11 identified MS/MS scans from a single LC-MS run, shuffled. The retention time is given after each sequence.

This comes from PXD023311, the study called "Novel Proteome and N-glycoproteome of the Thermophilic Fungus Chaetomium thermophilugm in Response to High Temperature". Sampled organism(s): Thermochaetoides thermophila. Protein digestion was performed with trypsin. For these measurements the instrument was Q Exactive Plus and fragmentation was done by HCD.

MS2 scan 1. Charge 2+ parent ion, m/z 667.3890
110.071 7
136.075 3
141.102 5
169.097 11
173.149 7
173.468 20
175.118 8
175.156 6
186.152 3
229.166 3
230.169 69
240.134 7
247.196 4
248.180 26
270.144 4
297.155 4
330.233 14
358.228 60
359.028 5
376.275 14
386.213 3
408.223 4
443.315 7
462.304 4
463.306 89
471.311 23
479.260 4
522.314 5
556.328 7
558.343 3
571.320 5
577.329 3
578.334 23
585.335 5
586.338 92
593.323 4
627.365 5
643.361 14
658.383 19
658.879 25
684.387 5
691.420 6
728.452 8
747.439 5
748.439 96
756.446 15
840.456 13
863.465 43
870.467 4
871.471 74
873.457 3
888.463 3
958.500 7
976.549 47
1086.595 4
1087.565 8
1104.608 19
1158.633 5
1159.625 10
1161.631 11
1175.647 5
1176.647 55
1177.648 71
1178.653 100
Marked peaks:
- tag ion, 230.169
- a1, 330.233
- b1, 358.228
- y1, 376.275
- a2, 443.315
- y2, 463.306
- b2, 471.311
- a3, 558.343
- y3, 578.334
- b3, 586.338
- b4, 643.361
- precursor-H2O^2+, 658.383
- precursor-NH3^2+, 658.879
- y4, 691.420
- a5, 728.452
- y5, 748.439
- b5, 756.446
- y6, 863.465
- b6, 871.471
- b7, 958.500
- y7, 976.549
Proposed sequence: [TMT6plex]-QIDGIDSK[TMT6plex] - 0.99
Recorded at 16.4 min

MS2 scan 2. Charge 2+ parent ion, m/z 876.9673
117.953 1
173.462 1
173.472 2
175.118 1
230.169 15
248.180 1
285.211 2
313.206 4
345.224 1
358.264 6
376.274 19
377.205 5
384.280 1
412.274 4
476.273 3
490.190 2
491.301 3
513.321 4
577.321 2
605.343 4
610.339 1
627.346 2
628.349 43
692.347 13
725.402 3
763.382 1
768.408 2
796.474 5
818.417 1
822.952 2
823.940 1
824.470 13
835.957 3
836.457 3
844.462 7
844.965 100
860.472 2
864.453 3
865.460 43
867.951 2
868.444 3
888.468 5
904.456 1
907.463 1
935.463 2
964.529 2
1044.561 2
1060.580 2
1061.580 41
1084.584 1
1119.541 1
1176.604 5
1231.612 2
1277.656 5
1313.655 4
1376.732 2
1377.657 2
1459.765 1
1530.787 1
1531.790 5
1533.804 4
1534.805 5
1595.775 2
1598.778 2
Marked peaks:
- tag ion, 230.169
- y1-H2O, 358.264
- y1, 376.274
- b1, 377.205
- b2-CH4SO, 412.274
- b2, 476.273
- int(PYND), 490.190
- y2, 491.301
- b3-CH4SO, 513.321
- b3, 577.321
- y3, 605.343
- b4-CH4SO, 628.349
- b4, 692.347
- b5-CH4SO, 725.402
- y4, 768.408
- b6-CH4SO, 824.470
- precursor-CH4SO^2+, 844.965
- a6, 860.472
- y5, 865.460
- precursor-H2O^2+, 867.951
- precursor-NH3^2+, 868.444
- b6, 888.468
- y6, 964.529
- y7-NH3, 1044.561
- y7, 1061.580
- b8-CH4SO, 1084.584
- y8, 1176.604
- y9, 1277.656
- b10-CH4SO, 1313.655
- y10, 1376.732
- b10, 1377.657
Proposed sequence: [TMT6plex]-M[Oxidation]VTDPVPYNDK[TMT6plex] - 0.99
Recorded at 17.2 min

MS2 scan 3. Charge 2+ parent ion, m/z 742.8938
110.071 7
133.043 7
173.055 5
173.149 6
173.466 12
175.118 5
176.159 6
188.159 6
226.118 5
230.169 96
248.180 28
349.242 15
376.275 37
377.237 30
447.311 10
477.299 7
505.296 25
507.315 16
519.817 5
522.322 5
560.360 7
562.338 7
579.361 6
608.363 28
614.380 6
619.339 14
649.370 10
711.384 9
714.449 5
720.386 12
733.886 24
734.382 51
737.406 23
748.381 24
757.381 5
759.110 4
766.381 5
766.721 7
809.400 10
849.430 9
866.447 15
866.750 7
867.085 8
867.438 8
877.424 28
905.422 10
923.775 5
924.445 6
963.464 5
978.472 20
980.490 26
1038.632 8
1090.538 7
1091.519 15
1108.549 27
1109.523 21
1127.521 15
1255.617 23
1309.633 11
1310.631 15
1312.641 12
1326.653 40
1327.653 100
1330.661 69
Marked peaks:
- tag ion, 230.169
- a1, 349.242
- y1, 376.275
- b1, 377.237
- a2, 477.299
- b2, 505.296
- y2, 507.315
- y3, 608.363
- b3, 619.339
- a4, 720.386
- precursor-H2O^2+, 733.886
- precursor-NH3^2+, 734.382
- y4, 737.406
- b4, 748.381
- a5, 849.430
- y5, 866.447
- b5, 877.424
- y6-NH3, 963.464
- b6, 978.472
- y6, 980.490
- y7-H2O, 1090.538
- y7, 1108.549
Proposed sequence: [TMT6plex]-FQNEETMK[TMT6plex] - 0.99
Recorded at 16.7 min

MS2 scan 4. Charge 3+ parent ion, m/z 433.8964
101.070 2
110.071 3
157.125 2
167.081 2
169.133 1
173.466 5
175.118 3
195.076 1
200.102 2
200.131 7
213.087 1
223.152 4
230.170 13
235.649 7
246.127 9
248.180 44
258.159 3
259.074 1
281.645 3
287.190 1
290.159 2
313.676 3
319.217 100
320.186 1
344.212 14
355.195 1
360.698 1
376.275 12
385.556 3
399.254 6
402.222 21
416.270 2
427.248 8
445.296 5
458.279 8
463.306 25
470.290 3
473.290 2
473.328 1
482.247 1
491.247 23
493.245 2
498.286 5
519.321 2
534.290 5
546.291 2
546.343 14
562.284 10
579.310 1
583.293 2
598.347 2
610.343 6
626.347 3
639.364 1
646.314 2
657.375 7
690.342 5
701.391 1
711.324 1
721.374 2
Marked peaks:
- imm. Q, 101.070
- y2-H2O^2+, 223.152
- tag ion, 230.170
- b1, 287.190
- b2, 344.212
- y4-H2O^2+, 360.698
- y1, 376.275
- b3-CH4SO, 427.248
- y2-H2O, 445.296
- y2, 463.306
- b3, 491.247
- b4-CH4SO, 498.286
- a4, 534.290
- y3-CH4SO, 546.343
- b4, 562.284
- y3, 610.343
- b5-CH4SO, 626.347
- b5, 690.342
- y4-NH3, 721.374
Proposed sequence: [TMT6plex]-GGM[Oxidation]AQM[Oxidation]SK[TMT6plex] - 0.99
Recorded at 6.9 min

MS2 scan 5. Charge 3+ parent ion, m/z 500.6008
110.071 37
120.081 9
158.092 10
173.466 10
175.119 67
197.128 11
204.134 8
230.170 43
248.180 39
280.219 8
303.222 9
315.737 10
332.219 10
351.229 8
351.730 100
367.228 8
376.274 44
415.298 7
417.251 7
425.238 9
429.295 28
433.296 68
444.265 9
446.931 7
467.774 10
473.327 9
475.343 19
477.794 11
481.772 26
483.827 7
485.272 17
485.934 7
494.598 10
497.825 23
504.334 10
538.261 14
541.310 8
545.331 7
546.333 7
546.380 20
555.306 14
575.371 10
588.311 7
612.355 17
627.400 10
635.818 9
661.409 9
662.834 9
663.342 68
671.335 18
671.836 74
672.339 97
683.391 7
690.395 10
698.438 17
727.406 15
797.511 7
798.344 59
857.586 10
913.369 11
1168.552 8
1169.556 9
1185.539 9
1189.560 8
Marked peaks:
- imm. F, 120.081
- y1-NH3, 158.092
- y1, 175.119
- tag ion, 230.170
- b2^2+, 351.730
- b3^2+, 417.251
- b4^2+, 481.772
- precursor-H2O^3+, 494.598
- y4, 538.261
- b5^2+, 555.306
- b7^2+, 663.342
- y6, 798.344
- y7, 913.369
Proposed sequence: [TMT6plex]-K[TMT6plex]DMEFTDR - 0.99
Recorded at 14.6 min

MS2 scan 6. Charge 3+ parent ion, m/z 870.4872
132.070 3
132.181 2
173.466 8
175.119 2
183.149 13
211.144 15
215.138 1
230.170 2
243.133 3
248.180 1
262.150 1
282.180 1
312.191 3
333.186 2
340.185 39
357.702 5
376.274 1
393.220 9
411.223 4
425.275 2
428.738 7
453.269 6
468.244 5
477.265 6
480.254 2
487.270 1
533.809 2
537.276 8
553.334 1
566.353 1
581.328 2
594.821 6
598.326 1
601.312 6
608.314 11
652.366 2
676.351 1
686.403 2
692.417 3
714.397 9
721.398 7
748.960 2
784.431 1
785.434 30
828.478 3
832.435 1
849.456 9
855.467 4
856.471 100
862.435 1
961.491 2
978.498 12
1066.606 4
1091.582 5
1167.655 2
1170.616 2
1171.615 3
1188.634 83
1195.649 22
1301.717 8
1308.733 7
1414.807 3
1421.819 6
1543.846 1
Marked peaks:
- y1, 175.119
- int(PL-CO), 183.149
- int(PL), 211.144
- int(LE-CO), 215.138
- tag ion, 230.170
- int(LE), 243.133
- y2, 262.150
- int(APL), 282.180
- y3, 333.186
- int(PLE), 340.185
- int(APLE), 411.223
- int(PLEI), 453.269
- int(PLEQ), 468.244
- y4, 480.254
- b2, 487.270
- y5, 537.276
- int(PLEIL), 566.353
- int(PLEQI), 581.328
- y11^2+, 594.821
- b3, 601.312
- y6, 608.314
- int(PLEQIA), 652.366
- a4, 686.403
- b4, 714.397
- y7, 721.398
- b5, 785.434
- a6, 828.478
- y8-NH3, 832.435
- y8, 849.456
- b6, 856.471
- y9, 978.498
- b8, 1066.606
- y10, 1091.582
- a9, 1167.655
- y11-H2O, 1170.616
- y11-NH3, 1171.615
- y11, 1188.634
- b9, 1195.649
- y12, 1301.717
- b10, 1308.733
- y13, 1414.807
- b11, 1421.819
- y14, 1543.846
Proposed sequence: [TMT6plex]-EQNLAAPLEILPLEQIAGFASR - 0.99
Recorded at 36.2 min

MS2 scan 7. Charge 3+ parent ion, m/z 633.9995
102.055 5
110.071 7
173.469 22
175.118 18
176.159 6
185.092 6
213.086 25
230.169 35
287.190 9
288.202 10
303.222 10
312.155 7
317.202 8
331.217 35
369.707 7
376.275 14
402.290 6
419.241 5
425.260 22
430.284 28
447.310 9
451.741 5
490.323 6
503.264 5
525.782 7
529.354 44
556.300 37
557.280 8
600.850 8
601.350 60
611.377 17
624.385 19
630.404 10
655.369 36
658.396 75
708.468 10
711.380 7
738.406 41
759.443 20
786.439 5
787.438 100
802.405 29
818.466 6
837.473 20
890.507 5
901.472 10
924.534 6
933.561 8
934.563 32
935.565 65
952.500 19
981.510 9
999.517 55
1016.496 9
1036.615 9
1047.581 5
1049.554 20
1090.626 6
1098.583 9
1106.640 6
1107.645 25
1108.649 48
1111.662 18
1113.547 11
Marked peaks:
- imm. E, 102.055
- imm. H, 110.071
- y1, 175.118
- int(PD-CO), 185.092
- int(PD), 213.086
- tag ion, 230.169
- y2, 288.202
- int(PDV), 312.155
- b1, 317.202
- a2, 402.290
- y3, 425.260
- b2, 430.284
- b3, 529.354
- y4, 556.300
- y9^2+, 557.280
- a4, 630.404
- y5, 655.369
- b4, 658.396
- y6-CH4SO, 738.406
- a5, 759.443
- b5, 787.438
- y6, 802.405
- y7-CH4SO, 837.473
- y7, 901.472
- y8-CH4SO, 952.500
- b7-H2O, 981.510
- b7, 999.517
- y8, 1016.496
- y9-CH4SO, 1049.554
- b8, 1098.583
- y9, 1113.547
Proposed sequence: [TMT6plex]-SIVEEPDVM[Oxidation]VMHLR - 0.99
Recorded at 21.9 min

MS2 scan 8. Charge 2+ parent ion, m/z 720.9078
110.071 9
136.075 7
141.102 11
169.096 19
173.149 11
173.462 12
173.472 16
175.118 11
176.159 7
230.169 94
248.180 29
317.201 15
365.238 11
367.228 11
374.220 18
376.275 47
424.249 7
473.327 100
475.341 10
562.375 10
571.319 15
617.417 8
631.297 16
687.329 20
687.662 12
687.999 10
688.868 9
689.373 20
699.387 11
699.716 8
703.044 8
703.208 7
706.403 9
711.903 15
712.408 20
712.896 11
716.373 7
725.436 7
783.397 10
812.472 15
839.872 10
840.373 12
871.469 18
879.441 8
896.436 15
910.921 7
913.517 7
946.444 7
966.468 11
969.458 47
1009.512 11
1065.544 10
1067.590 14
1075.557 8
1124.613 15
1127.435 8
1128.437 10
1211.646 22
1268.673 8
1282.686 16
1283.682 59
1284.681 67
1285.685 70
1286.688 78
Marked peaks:
- imm. Y, 136.075
- tag ion, 230.169
- b1, 317.201
- b2, 374.220
- y1, 376.275
- y2, 475.341
- y3, 562.375
- precursor-H2O^2+, 711.903
- precursor-H2O^2+ isotope, 712.408
- b6, 716.373
- y4, 725.436
- y5, 812.472
- b7, 879.441
- y6, 913.517
- b8, 966.468
- b9, 1065.544
- y8, 1067.590
- y9, 1124.613
Proposed sequence: [TMT6plex]-SGPGTSYSVK[TMT6plex] - 0.99
Likely co-fragmented peptide: [TMT6plex]-HGFPDADPK[TMT6plex] (2+), giving b2 424.249, y2 473.327, b3 571.319, b5 783.397, y6 871.469, b7 969.458, y8 1075.557
Recorded at 13.4 min

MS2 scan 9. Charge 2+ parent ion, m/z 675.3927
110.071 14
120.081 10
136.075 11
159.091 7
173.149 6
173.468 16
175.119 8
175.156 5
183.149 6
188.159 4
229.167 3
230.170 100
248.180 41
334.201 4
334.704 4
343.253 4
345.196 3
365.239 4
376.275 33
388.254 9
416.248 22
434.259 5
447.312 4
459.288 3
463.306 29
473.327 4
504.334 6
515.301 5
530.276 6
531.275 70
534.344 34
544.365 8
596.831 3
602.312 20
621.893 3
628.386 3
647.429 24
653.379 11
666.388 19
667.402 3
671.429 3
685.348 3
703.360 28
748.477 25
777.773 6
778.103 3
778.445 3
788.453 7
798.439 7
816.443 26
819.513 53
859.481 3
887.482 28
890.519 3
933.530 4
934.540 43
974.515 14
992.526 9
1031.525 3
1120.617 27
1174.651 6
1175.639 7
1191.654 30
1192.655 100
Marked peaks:
- imm. W, 159.091
- tag ion, 230.170
- y1, 376.275
- a1, 388.254
- b1, 416.248
- y2, 463.306
- b2, 531.275
- y3, 534.344
- b3, 602.312
- y4, 647.429
- precursor-H2O^2+, 666.388
- b4-H2O, 685.348
- b4, 703.360
- y5, 748.477
- a5, 788.453
- b5-H2O, 798.439
- b5, 816.443
- y6, 819.513
- a6, 859.481
- b6, 887.482
- y7, 934.540
- b7, 974.515
Proposed sequence: [TMT6plex]-WDATLASK[TMT6plex] - 0.99
Recorded at 22.8 min

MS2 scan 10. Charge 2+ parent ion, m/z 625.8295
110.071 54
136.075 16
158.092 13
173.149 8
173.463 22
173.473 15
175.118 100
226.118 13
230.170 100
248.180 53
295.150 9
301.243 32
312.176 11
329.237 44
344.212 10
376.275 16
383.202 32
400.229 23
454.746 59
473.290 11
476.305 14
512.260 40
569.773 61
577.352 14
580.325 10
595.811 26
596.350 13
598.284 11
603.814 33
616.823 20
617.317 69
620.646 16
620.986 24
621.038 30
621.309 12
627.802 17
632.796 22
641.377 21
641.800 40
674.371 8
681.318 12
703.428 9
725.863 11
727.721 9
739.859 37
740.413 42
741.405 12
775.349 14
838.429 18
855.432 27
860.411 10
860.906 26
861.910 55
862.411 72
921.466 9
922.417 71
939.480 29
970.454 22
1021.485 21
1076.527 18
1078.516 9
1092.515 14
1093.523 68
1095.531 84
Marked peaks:
- imm. H, 110.071
- y1-NH3, 158.092
- y1, 175.118
- tag ion, 230.170
- y2-NH3, 295.150
- a1, 301.243
- y2, 312.176
- b1, 329.237
- b2, 476.305
- b3, 577.352
- precursor-H2O^2+, 616.823
- precursor-NH3^2+, 617.317
- y6, 775.349
- b5, 838.429
- b6-H2O, 921.466
- y7, 922.417
- b6, 939.480
- b7, 1076.527
Proposed sequence: [TMT6plex]-VFTTC[Carbamidomethyl]THR - 0.99
Recorded at 11.7 min

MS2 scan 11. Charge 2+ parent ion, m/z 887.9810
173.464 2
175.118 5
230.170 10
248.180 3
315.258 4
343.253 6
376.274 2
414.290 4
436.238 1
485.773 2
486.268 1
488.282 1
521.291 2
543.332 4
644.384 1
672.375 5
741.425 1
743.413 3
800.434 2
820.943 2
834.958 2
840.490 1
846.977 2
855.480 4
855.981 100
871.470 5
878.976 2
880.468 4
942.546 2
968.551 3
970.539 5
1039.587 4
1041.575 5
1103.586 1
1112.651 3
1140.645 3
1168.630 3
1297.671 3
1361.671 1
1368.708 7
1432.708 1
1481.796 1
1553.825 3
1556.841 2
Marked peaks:
- y1, 175.118
- tag ion, 230.170
- a1, 315.258
- b1, 343.253
- b2, 414.290
- y4, 488.282
- b3, 543.332
- a4, 644.384
- b4, 672.375
- y7-CH4SO, 741.425
- b5, 743.413
- b6, 800.434
- y8-CH4SO, 840.490
- precursor-CH4SO^2+, 855.981
- b7, 871.470
- precursor-H2O^2+, 878.976
- a8, 942.546
- y10-CH4SO, 968.551
- b8, 970.539
- y11-CH4SO, 1039.587
- b9, 1041.575
- y11, 1103.586
- a10, 1112.651
- b10, 1140.645
- y12-CH4SO, 1168.630
- y13-CH4SO, 1297.671
- y13, 1361.671
- y14-CH4SO, 1368.708
- y14, 1432.708
Proposed sequence: [TMT6plex]-IAEEAGAVAVM[Oxidation]ALER - 0.99
Recorded at 31.8 min